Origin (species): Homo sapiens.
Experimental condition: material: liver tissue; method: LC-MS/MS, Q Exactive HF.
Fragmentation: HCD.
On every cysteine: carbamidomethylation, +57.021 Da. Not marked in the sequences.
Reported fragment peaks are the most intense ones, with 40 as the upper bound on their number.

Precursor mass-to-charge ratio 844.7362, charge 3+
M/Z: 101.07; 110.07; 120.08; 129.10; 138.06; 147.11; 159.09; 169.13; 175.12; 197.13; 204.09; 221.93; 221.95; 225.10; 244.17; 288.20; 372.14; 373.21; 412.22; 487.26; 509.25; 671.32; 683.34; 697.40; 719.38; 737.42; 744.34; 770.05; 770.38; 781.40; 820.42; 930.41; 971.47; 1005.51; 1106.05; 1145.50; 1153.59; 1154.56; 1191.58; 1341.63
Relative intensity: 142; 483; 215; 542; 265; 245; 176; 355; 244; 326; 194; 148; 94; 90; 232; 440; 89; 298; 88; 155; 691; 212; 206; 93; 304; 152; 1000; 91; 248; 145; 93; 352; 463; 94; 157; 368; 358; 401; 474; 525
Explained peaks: 147.11 = y1; 373.21 = y3; 487.26 = y4; 744.34 = y6; 930.41 = y7; 1145.50 = y9; 1341.63 = y11; 671.32 = y11++; 1154.56 = y21++; 225.10 = b2; 509.25 = b5; 719.38 = b7; 820.42 = b8; 1005.51 = b10; 1191.58 = b12; 129.10 = y1-H2O; 169.13 = int PV-CO; 197.13 = int PV; 372.14 = int PCN; 412.22 = int PVSQ; 101.07 = Q immonium; 110.07 = H immonium; 159.09 = W immonium
Best match: HSVGQPLTGQGEPVSQWPCNPEK (firm, 99%)
Formula: C109H166N32O36S | Calculated mass: 2531.1863 Da | Mass error: +0.2 ppm | Backbone bonds with an ion: 12 of 22 | Measured neutral mass: 2531.187 Da | Order not fixed by the main ion series: H1-S2, V3-Q5, P6-L7, G9-Q10, G11-E12, P13-V14, S15-Q16, P18-C19, P21-E22